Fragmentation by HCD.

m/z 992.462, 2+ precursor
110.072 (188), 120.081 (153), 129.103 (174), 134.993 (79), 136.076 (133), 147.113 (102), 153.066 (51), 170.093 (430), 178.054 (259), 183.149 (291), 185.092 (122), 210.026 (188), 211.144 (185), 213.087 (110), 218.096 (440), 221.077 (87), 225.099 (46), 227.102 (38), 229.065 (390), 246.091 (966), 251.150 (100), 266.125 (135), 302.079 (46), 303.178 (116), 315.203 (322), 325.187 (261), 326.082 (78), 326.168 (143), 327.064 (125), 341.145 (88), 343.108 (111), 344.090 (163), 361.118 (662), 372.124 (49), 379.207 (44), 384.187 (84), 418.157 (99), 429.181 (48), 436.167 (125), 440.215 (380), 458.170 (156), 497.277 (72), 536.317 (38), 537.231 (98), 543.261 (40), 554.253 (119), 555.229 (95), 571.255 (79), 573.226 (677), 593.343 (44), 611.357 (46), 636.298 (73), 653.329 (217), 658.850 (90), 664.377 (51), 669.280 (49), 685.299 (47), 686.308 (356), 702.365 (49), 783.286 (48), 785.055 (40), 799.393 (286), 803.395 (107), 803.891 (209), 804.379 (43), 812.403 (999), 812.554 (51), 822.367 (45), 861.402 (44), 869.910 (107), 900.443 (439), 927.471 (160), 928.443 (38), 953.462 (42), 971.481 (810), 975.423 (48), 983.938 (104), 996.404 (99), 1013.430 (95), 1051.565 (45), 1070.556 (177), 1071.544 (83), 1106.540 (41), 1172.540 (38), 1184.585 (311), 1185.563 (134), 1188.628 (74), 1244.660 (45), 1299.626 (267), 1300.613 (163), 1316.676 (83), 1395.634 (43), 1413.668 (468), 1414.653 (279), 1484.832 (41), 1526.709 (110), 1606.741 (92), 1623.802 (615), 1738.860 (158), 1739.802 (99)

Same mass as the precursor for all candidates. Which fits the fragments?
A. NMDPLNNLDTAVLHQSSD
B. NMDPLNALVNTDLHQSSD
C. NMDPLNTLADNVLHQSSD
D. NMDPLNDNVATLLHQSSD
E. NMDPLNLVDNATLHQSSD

Candidate D.

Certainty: very strong
Annotation:
H immonium: 110.072
int PL-CO: 183.149
int DP-CO: 185.092
int PL: 211.144
int DP: 213.087
a2: 218.096
y2: 221.077
b2-NH3: 229.065
b2: 246.091
int LH: 251.150
int HQ: 266.125
int PLN: 325.187
b3-H2O: 343.108
b3-NH3: 344.090
b3: 361.118
int LHQ: 379.207
y4-H2O: 418.157
y4: 436.167
int DPLN: 440.215
b4: 458.170
a5: 543.261
b5: 571.255
y5: 573.226
int PLNDNV: 653.329
y6-NH3: 669.280
b6: 685.299
y6: 686.308
y7: 799.393
y15-H2O^2: 803.395
y15-NH3^2: 803.891
y15^2: 812.403
y16-NH3^2: 861.402
y16^2: 869.910
y8: 900.443
y9-H2O: 953.462
y9: 971.481
precursor-NH3^2: 983.938
b9-NH3: 996.404
b9: 1013.430
y10: 1070.556
y11: 1184.585
y12: 1299.626
y13: 1413.668
y15: 1623.802